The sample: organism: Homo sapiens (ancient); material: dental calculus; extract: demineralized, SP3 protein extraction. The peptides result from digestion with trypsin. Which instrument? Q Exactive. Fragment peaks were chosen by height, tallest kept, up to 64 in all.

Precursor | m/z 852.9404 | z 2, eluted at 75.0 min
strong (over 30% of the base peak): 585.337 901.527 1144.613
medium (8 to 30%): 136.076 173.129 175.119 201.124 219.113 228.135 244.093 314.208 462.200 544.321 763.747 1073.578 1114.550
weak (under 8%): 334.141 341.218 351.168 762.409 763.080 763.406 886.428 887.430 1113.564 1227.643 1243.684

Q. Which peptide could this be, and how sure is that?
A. FADQVAGDPFIALQGR
ID confidence: secure, 99%
Could also be: n/a

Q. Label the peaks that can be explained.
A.
175.119 y1
219.113 b2
228.135 internal QV
244.093 internal DQ
334.141 b3
462.200 b4
544.321 y5
901.527 y8
1073.578 y10
1144.613 y11
1243.684 y12

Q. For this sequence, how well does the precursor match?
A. Calculation gives m/z 852.9388, hence an error of +1.8 ppm.

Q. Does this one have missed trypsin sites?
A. Count: 0.

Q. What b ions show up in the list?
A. b2, b3 and b4.